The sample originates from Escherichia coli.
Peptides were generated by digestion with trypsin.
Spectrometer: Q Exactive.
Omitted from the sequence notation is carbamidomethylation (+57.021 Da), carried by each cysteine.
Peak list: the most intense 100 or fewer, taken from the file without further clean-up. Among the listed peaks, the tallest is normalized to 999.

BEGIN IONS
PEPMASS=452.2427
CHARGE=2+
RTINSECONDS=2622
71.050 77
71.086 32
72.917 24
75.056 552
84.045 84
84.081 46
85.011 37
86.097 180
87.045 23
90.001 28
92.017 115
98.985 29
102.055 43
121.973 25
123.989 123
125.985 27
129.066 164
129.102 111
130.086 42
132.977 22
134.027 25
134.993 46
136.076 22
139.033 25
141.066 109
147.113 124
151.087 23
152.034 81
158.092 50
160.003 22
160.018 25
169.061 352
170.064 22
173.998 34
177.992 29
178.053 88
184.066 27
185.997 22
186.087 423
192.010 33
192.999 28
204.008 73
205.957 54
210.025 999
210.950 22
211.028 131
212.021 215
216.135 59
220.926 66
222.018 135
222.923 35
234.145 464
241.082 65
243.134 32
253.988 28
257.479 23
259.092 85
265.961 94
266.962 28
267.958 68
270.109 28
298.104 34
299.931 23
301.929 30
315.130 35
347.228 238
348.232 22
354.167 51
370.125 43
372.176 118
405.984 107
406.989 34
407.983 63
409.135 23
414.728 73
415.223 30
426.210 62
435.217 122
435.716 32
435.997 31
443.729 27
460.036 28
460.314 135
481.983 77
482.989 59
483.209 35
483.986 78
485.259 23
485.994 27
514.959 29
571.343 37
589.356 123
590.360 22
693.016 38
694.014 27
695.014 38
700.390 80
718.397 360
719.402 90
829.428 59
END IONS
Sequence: GQEELLSK, 0.99
Elemental formula: C38H66N10O15
Calculated monoisotopic mass: 902.4709 Da
Backbone bonds with an ion: 6 of 7
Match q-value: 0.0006
Species: Escherichia coli
Precursor neutral mass: 902.471 Da
Order taken from the database: G1-Q2
Assigned peaks: 147.113 is y1, 234.145 is y2, 347.228 is y3, 460.314 is y4, 589.356 is y5, 718.397 is y6, 186.087 is b2, 315.130 is b3, 129.102 is y1-H2O, 130.086 is y1-NH3, 216.135 is y2-H2O, 571.343 is y5-H2O, 700.390 is y6-H2O, 829.428 is y7-NH3, 414.728 is y7-H2O++, 415.223 is y7-NH3++, 169.061 is b2-NH3, 298.104 is b3-NH3, 158.092 is a2, 443.729 is precursor-NH3++, 354.167 is internal EEL-H2O, 372.176 is internal EEL, 485.259 is internal EELL, 84.045 is immonium E-H2O, 84.081 is immonium K-NH3, 86.097 is immonium L/I, 102.055 is immonium E, 170.064 is b2-NH3 isotope, 348.232 is y3 isotope, 590.360 is y5 isotope, 719.402 is y6 isotope